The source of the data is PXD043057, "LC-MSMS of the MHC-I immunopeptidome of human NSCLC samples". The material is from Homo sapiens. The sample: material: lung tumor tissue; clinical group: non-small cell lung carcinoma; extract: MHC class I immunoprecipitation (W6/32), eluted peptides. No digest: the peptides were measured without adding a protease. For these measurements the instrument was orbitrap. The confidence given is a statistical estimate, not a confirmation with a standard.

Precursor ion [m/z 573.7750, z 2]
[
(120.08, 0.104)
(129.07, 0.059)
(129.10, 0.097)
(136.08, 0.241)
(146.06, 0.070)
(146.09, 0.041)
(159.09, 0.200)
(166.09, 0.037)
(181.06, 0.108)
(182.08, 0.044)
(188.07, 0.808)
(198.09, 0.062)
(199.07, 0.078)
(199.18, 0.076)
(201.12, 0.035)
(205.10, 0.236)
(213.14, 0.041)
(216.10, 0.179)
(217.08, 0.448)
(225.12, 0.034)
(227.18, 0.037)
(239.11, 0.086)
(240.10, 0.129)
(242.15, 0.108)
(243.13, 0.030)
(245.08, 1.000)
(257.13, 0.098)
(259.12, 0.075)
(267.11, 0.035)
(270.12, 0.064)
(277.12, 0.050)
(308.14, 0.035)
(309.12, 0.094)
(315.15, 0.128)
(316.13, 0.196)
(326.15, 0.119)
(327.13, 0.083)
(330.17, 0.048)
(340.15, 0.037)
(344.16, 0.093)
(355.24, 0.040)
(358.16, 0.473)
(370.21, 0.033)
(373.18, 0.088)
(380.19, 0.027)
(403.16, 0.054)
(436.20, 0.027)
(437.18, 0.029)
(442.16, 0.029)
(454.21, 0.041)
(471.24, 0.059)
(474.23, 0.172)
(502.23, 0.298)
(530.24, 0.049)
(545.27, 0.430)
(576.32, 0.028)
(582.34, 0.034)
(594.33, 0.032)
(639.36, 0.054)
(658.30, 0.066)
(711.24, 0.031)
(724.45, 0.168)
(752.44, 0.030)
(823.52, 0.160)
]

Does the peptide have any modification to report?
None to report.

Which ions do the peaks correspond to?
m/z 159.09: imm. W
m/z 205.10: y1
m/z 217.08: a2
m/z 245.08: b2
m/z 315.15: y2-H2O
m/z 316.13: y2-NH3
m/z 326.15: internal QQS-H2O
m/z 330.17: a3
m/z 340.15: b3-H2O
m/z 344.16: internal QQS
m/z 355.24: internal LIQ
m/z 358.16: b3
m/z 370.21: internal IQQ
m/z 403.16: y3-NH3
m/z 471.24: b4
m/z 530.24: y4-H2O
m/z 658.30: y5-H2O

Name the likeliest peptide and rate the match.
- DELIQQSQW (high)

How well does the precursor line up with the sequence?
Compared with the calculated m/z (573.7749), the error amounts to +0.1 ppm.

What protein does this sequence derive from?
Calcium homeostasis endoplasmic reticulum protein (CHERP, Q8IWX8), residues 106 to 114.

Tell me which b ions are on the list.
b2, b3 and b4.

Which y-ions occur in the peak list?
y1.